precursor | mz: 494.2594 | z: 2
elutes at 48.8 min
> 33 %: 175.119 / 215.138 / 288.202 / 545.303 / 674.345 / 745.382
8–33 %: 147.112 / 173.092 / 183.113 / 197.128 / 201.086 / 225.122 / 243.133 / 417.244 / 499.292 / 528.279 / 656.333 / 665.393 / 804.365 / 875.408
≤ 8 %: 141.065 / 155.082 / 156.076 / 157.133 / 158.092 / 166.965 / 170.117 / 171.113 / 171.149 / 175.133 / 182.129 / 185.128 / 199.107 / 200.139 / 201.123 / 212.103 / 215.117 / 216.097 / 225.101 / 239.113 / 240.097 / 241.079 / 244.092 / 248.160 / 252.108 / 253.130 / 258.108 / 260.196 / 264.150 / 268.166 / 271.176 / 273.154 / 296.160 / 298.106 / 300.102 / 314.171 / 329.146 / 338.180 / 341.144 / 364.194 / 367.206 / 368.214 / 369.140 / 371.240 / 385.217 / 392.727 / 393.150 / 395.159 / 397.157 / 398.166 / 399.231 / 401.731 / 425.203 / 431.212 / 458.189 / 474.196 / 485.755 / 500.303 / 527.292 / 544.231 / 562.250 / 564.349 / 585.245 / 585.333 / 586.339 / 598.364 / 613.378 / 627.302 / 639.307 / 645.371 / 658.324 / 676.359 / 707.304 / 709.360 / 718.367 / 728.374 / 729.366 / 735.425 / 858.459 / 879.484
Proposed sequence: ELAEQELR
Probability: 99%
PTMs: none | Precursor error: +1.0 ppm | Intensity explained: 67% | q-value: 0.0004 | Protein: Ankyrin repeat domain 13a (Ankrd13a, A0A8I5ZL63) | Location: 783-790 | Species: Rattus norvegicus | Measured neutral mass: 986.504 Da | Order taken from the database: none
Assigned peaks: internal LA-CO = 157.133, y1-NH3 = 158.092, internal AE-CO = 173.092, y1 = 175.119, internal LA = 185.128, internal AE = 201.086, a2 = 215.138, b2-H2O = 225.122, internal EQ-H2O = 240.097, b2 = 243.133, internal EQ = 258.108, y4-H2O²⁺ = 264.150, y2-NH3 = 271.176, y4²⁺ = 273.154, y2 = 288.202, b3-H2O = 296.160, b3 = 314.171, internal AEQ = 329.146, y3-H2O = 399.231, y3 = 417.244, b4-H2O = 425.203, internal AEQE = 458.189, y4-H2O = 527.292, y4-NH3 = 528.279, y4 = 545.303, y5-H2O = 656.333, y5 = 674.345, y6 = 745.382, y7 = 858.459

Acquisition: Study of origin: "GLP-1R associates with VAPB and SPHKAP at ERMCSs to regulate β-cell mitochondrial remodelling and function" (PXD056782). The origin of the sample is Rattus norvegicus. Conditions of this sample: material: beta cell line (insulinoma cells); extract: anti-FLAG co-immunoprecipitate, on-bead tryptic digest. Enzymatic digestion was performed using trypsin. Peptides were fragmented with HCD and the spectra were recorded on Q Exactive.